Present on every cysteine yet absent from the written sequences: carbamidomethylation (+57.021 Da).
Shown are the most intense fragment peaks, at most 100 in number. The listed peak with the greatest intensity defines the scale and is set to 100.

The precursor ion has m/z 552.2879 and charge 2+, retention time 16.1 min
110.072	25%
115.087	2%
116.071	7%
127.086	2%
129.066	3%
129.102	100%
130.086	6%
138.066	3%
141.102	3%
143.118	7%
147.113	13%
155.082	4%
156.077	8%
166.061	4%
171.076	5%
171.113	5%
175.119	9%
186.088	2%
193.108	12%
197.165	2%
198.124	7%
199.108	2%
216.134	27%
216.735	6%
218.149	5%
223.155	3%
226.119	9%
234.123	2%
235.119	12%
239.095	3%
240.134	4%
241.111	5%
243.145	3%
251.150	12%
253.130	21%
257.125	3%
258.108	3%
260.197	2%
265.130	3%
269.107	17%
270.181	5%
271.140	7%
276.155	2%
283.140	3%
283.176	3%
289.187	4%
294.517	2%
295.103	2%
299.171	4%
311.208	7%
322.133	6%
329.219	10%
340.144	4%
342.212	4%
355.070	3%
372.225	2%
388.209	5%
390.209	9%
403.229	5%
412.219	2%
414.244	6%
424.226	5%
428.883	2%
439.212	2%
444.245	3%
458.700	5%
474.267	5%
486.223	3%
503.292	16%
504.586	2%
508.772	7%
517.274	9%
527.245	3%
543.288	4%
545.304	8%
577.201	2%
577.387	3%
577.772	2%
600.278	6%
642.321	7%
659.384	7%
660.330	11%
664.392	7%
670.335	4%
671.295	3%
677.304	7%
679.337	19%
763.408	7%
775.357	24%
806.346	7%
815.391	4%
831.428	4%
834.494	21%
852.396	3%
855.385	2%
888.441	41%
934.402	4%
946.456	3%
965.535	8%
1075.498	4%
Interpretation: SKLDDAANAAK
Assignment confidence: almost certain, 99%
Molecular formula: C45H78N14O18
Error: -0.5 ppm
Intensity explained: 41%
Bond coverage: 10 of 10
Source protein: Uncharacterized protein (A0A0F7SK35)
Taxon: Phaffia rhodozyma
Neutral mass: 1102.561 Da
Cleavage: one end was not made by the enzyme
Peak labels:
147.113  y_1 +K
218.149  y_2 +A
289.187  y_3 +A
403.229  y_4 +N
474.267  y_5 +A
545.304  y_6 +A
660.330  y_7 +D
775.357  y_8 +D
888.441  y_9 +L
508.772  y_10(2+) +K
216.134  b_2 +SK
329.219  b_3 +L
444.245  b_4 +D
815.391  b_8
129.102  y_1-H2O
130.086  y_1-NH3
642.321  y_7-H2O
198.124  b_2-H2O
199.108  b_2-NH3
311.208  b_3-H2O
543.288  p-H2O(2+)
257.125  internal AAN
258.108  internal DAA

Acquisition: The sample material stems from Phaffia rhodozyma. Sample details: strain: CBS 6938; material: cells; time: 12 h culture; extract: K-ε-GG ubiquitin remnant peptide enrichment. Proteolytic enzyme: trypsin. Spectra were recorded on Q Exactive HF-X using HCD fragmentation.